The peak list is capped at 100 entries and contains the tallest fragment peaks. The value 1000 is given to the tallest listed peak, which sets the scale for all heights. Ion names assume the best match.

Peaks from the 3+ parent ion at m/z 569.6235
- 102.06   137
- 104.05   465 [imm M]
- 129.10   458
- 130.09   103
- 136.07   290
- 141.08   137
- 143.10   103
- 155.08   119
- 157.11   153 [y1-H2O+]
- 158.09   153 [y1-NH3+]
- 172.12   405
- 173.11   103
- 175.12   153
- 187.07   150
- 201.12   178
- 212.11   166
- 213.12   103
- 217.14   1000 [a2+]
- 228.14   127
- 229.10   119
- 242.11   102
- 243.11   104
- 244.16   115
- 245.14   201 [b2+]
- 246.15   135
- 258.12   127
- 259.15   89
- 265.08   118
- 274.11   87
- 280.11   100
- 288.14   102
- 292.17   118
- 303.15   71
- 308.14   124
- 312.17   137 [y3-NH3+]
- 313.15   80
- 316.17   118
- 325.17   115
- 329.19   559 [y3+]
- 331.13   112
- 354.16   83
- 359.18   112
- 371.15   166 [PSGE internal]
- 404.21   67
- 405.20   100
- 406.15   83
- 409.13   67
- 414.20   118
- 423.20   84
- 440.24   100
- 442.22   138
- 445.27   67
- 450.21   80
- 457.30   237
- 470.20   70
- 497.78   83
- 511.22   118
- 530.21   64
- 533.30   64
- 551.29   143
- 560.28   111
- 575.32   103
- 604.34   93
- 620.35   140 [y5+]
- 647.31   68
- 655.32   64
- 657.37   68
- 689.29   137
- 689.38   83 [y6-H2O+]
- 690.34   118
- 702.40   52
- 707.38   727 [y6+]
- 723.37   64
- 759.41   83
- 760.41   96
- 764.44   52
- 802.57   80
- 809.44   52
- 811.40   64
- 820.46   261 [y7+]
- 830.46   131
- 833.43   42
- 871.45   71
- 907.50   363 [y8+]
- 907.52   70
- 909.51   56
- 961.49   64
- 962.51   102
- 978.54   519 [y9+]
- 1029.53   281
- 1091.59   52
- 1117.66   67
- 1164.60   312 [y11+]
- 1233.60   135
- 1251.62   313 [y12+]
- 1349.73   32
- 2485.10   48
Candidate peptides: {"MLNPSGEASISYKPGR": "99%"}
Modified residues: none; Molecular formula: C73H119N21O24S; Error: +1.7 ppm; Bonds covered: 9 of 15; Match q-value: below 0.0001; Species: Corynebacterium glutamicum; Residues whose order the peaks leave open: M1-L2, N3-P4, G6-E7, Y12-K13, P14-R16

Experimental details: The sample derives from Corynebacterium glutamicum ATCC 13032. Sample conditions: strain: ATCC 13032; genotype: wild type; material: cells; medium: glucose minimal medium; time: late exponential phase; treatment: regular iron; dose: 36 µM iron. The proteins had been digested by trypsin. Recorded on TripleTOF 6600.